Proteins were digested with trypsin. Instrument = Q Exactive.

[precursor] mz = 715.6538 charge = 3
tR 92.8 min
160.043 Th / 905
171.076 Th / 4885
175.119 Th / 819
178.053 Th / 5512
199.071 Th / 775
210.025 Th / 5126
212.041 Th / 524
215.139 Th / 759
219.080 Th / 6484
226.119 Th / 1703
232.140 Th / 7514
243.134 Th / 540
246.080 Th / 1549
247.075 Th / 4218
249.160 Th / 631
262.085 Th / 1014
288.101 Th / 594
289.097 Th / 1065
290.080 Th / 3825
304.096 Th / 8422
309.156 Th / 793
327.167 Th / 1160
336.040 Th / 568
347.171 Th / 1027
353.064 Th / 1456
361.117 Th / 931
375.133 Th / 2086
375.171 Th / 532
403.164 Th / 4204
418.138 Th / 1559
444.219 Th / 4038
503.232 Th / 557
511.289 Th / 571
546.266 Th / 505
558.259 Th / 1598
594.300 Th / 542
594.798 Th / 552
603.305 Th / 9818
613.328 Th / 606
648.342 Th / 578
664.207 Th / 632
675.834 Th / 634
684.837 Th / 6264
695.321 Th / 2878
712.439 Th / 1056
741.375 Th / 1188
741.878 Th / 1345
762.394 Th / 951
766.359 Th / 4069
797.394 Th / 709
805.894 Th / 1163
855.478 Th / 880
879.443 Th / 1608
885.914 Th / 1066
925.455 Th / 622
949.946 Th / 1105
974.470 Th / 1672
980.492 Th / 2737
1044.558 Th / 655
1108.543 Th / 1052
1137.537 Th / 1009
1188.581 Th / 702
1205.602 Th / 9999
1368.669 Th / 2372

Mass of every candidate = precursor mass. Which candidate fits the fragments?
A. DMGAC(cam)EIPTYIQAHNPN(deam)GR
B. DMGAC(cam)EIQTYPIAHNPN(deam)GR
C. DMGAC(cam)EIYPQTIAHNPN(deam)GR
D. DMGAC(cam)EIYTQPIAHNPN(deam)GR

DMGAC(cam)EIYPQTIAHNPN(deam)GR, labeled C. b and y ions matched in the spectrum: 17 for A, 18 for B, 22 for C and 20 for D.

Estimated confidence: firm
Identified fragments: y1 (175.119), y2 (232.140), y3 (347.171), y4 (444.219), y5 (558.259), y6 (695.321), y7 (766.359), y8 (879.443), y9 (980.492), y10 (1108.543), y11 (1205.602), y11 2+ (603.305), y12 (1368.669), y12 2+ (684.837), y13 2+ (741.375), y14 2+ (805.894), y15 2+ (885.914), y17 2+ (949.946), b2 (247.075), b3 (304.096), b4 (375.133), b6 (664.207), y7-NH3 2+ (375.171), y10-NH3 2+ (546.266), y11-NH3 (1188.581), y11-H2O 2+ (594.300), y12-H2O 2+ (675.834), y14-NH3 2+ (797.394), a2 (219.080), internal TI (215.139), internal PQ (226.119), internal EI (243.134), internal C(cam)E-CO (262.085), internal GAC(cam) (289.097), internal C(cam)E (290.080), internal PQT-H2O (309.156), internal PQT (327.167), internal AC(cam)E (361.117), internal C(cam)EI (403.164), internal GAC(cam)E (418.138), internal PQTIA (511.289), internal PQTIAH (648.342), y11-H2O 2+ iso1 (594.798), y13 2+ iso1 (741.878)